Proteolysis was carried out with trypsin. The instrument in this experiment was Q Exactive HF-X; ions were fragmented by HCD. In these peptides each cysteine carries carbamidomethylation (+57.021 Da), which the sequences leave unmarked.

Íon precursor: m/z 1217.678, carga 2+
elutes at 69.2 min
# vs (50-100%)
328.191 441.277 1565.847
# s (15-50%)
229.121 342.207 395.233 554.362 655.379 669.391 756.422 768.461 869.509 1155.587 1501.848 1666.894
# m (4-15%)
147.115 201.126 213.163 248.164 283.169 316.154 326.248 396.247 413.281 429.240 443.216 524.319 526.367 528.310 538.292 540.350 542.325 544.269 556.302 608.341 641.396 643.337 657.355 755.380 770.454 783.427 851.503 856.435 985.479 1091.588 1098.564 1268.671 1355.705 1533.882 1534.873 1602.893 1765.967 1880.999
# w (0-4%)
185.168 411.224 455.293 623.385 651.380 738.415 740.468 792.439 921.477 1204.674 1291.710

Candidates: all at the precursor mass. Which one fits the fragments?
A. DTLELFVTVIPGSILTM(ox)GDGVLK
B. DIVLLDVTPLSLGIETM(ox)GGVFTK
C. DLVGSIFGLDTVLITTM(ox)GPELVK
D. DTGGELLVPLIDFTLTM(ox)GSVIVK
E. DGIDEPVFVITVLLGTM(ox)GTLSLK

Best fit: B
Matches (b and y ions) = 1 for A, 22 for B, 3 for C, 1 for D and 1 for E.

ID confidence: secure
Fragment assignments: y1 (147.12), internal IV-CO (185.17), a2 (201.13), internal IV (213.16), b2 (229.12), y2 (248.16), internal DVT (316.15), internal IVL (326.25), b3 (328.19), internal LLD (342.21), y3 (395.23), a4 (413.28), internal LDVT (429.24), b4 (441.28), a5 (526.37), b5 (554.36), a6 (641.40), b6-H2O (651.38), b6 (669.39), a7 (740.47), y7 (755.38), b7 (768.46), y15 2+ (783.43), y8-CH4SO (792.44), b8-H2O (851.50), y8 (856.44), b8 (869.51), y9-CH4SO (921.48), y9 (985.48), y11-CH4SO (1091.59), y10 (1098.56), y11 (1155.59), y12-CH4SO (1204.67), y12 (1268.67), y13-CH4SO (1291.71), y13 (1355.71), y15-CH4SO (1501.85), y15 (1565.85), y16-CH4SO (1602.89), y16 (1666.89), y17 (1765.97), y18 (1881.00)